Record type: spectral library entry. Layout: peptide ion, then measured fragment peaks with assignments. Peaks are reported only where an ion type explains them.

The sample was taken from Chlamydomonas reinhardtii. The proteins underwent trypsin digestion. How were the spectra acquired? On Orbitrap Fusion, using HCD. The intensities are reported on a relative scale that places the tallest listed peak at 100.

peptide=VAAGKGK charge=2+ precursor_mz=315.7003
129.102: 24 "y1-H2O"
143.118: 64 "a2"
171.113: 36 "b2"
187.107: 14 "y2-NH3"
257.160: 14 "internal AGK"
389.250: 69 "y4"
460.287: 100 "y5"
531.324: 100 "y6"
Posterior probability: 90%

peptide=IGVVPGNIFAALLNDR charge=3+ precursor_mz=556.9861
120.081: 68 "immonium F"
175.119: 49 "y1"
256.165: 20 "internal GVV"
269.124: 46 "internal PGN"
270.181: 16 "b3"
382.208: 30 "internal PGNI"
404.188: 56 "y3"
517.273: 100 "y4"
529.277: 17 "internal PGNIF"
630.357: 72 "y5"
637.366: 63 "b7"
650.854: 26 "y12^2+"
701.394: 87 "y6"
750.450: 51 "b8"
772.431: 95 "y7"
919.499: 75 "y8"
1185.642: 18 "y11-H2O"
Posterior probability: 99%

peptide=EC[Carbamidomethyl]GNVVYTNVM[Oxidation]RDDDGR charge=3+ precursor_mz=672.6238
136.076: 6 "immonium Y"
172.071: 6 "internal GN"
232.140: 54 "y2"
271.140: 6 "internal GNV"
272.070: 32 "b2-H2O"
290.080: 9 "b2"
329.091: 10 "b3-H2O"
347.167: 19 "y3"
431.170: 4 "internal C[Carbamidomethyl]GNV"
443.134: 19 "b4-H2O"
444.118: 6 "b4-NH3"
462.194: 7 "y4"
542.202: 41 "b5-H2O"
560.214: 4 "b5"
565.763: 11 "y10-CH4SO^2+"
597.762: 28 "y10^2+"
647.294: 35 "y11-CH4SO^2+"
666.954: 4 "p-NH3^3+"
670.787: 5 "y11-NH3^2+"
679.294: 75 "y11^2+"
696.829: 52 "y12-CH4SO^2+"
716.295: 4 "y6-NH3"
719.819: 4 "y12-H2O^2+"
728.828: 100 "y12^2+"
746.362: 10 "y13-CH4SO^2+"
746.864: 15 "y13-CH4SO^2+ iso1"
778.362: 23 "y13^2+"
803.385: 7 "y14-CH4SO^2+"
831.895: 23 "y15-CH4SO^2+"
832.397: 34 "y15-CH4SO^2+ iso1"
835.382: 7 "y14^2+"
855.386: 4 "y15-NH3^2+"
863.894: 38 "y15^2+"
943.906: 4 "y16^2+"
Posterior probability: 99%